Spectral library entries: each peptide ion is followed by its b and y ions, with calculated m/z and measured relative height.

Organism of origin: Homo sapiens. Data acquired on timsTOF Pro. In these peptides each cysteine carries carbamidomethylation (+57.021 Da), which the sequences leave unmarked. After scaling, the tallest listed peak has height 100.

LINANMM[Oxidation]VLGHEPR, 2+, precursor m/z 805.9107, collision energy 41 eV
272.172 : 100 <y2>
341.218 : 46 <b3>
401.214 : 47 <y3>
412.255 : 53 <b4>
526.298 : 21 <b5>
538.273 : 33 <y4>
595.295 : 56 <y5>
708.379 : 25 <y6>
807.447 : 35 <y7>
954.483 : 20 <y8>
1085.523 : 15 <y9>
1199.566 : 8 <y10>
1384.646 : 29 <y12>

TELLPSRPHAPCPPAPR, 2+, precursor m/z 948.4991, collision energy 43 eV
344.182 : 81 <b3>
537.314 : 100 <y5>
794.398 : 69 <y7>
797.452 : 60 <b7>
1099.547 : 36 <y10>

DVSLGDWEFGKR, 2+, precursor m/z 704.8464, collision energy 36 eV
215.103 : 43 <b2>
302.135 : 100 <b3>
360.235 : 36 <y3>
415.219 : 32 <b4>
472.240 : 34 <b5>
507.304 : 47 <y4>
587.267 : 29 <b6>
636.346 : 34 <y5>
773.346 : 23 <b7>
822.426 : 28 <y6>
902.389 : 24 <b8>
937.453 : 20 <y7>
994.474 : 62 <y8>
1107.558 : 5 <y9>
1194.590 : 12 <y10>